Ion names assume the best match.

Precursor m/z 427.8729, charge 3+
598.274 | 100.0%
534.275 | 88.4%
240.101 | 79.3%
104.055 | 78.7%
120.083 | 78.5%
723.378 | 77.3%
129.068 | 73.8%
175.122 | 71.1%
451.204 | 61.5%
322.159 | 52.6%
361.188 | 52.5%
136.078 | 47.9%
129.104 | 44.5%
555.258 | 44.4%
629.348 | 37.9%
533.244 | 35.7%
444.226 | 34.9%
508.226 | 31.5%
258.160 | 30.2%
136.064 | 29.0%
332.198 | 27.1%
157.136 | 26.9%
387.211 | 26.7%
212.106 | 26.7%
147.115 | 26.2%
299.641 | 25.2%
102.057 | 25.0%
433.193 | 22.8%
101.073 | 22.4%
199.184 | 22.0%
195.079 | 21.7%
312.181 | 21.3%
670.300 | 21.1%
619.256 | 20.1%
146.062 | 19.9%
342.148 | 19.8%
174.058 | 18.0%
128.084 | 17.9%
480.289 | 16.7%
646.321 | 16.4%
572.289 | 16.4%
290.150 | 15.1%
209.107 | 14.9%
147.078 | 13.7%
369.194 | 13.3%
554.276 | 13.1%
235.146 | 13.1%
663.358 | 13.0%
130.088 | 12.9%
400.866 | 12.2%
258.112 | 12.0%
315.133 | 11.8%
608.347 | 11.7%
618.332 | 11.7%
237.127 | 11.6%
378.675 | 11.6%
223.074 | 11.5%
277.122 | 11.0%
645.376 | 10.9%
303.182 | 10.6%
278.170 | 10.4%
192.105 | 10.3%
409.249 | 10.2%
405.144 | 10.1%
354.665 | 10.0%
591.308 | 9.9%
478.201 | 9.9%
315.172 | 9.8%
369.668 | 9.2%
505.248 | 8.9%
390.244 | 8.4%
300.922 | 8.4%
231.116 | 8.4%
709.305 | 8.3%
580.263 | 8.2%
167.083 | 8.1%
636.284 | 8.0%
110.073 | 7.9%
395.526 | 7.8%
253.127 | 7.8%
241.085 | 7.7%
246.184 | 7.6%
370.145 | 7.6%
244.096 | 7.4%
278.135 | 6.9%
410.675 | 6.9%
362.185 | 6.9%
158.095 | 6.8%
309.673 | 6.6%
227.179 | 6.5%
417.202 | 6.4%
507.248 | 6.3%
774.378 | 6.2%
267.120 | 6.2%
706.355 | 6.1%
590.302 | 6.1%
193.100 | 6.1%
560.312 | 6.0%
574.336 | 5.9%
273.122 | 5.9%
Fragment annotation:
immonium Q 101.073
immonium E 102.057
immonium M 104.055
y1-17 158.095
y1 175.122
y2-17 273.122
y2 290.150
b3 315.172
y3 361.188
y4-64 444.226
a4 505.248
y4 508.226
b4 533.244
y5-64 572.289
a5 618.332
y5-17 619.256
y5 636.284
b5 646.321
Potential peptides:
#1 KGEW(diox)IQM(ox)ADR | 0.90
Theoretical neutral mass: 1280.5819 Da
Explained intensity: 22%
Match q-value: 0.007
From protein: DEAD-box ATP-dependent RNA helicase CshB (cshB, A0A1D2K914)
Position in protein: 375-384

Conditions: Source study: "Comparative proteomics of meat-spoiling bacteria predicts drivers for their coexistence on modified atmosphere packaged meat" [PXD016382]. Protease for the digest: trypsin. The instrument in this experiment was Q Exactive HF-X; ions were fragmented by HCD.